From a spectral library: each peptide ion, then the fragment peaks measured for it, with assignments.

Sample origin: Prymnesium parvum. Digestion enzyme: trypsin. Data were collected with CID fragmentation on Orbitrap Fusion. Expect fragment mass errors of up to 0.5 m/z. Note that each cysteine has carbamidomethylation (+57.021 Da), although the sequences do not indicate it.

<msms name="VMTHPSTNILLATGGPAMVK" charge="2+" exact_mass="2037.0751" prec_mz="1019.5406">
<mzs>469.21 529.20 530.30 659.38 700.95 704.49 754.29 760.51 774.33 774.82 775.30 776.26 801.50 807.39 831.56 853.99 904.54 904.87 911.49 928.09 944.59 981.48 1001.33 1001.66 1002.43 1010.48 1057.61 1094.66 1207.75 1278.74 1384.64 1385.87 1497.79 1506.76 1507.74 1508.63 1508.94 1509.69 1551.86 1569.94</mzs>
<intensities>15 16 10 16 10 12 14 10 34 34 67 10 9 15 22 16 11 9 18 11 13 16 10 10 14 21 10 15 12 10 22 11 21 26 30 19 12 18 17 100</intensities>
<label>"b4" "" "" "y7" "" "" "b7" "y8" "" "" "" "" "" "" "y9" "y17++" "y18++" "" "" "" "y10" "b9" "" "" "" "p-H2O++" "y11" "b10" "b11" "b12" "" "y14" "" "" "" "" "" "" "y16-H2O" "y16"</label>
</msms>
Assignment confidence: very high

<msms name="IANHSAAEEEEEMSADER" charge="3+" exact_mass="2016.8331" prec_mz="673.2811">
<mzs>304.19 419.24 420.20 490.25 491.22 526.78 527.21 560.28 577.29 578.26 591.19 591.74 592.23 647.35 655.61 656.24 656.74 661.48 664.73 665.30 708.35 709.34 710.38 712.60 721.31 721.92 764.81 765.34 791.86 792.41 794.43 800.81 837.40 838.42 858.35 922.96 966.45 967.40 1052.54 1053.52</mzs>
<intensities>22 46 10 64 20 16 13 7 100 49 17 27 10 12 56 71 21 7 34 10 56 31 8 14 21 38 15 29 12 8 9 8 29 16 12 12 10 9 8 11</intensities>
<label>"y2" "y3" "y3 iso1" "y4" "y4 iso1" "b10++" "" "y5-NH3" "y5" "y5 iso1" "" "b11++" "" "" "" "b12++" "" "" "" "b7" "y6" "y6 iso1" "" "" "b13++" "" "b14++" "" "" "" "b8" "b15++" "y7" "y7 iso1" "b16++" "" "y8" "" "b10" ""</label>
</msms>
Assignment confidence: very high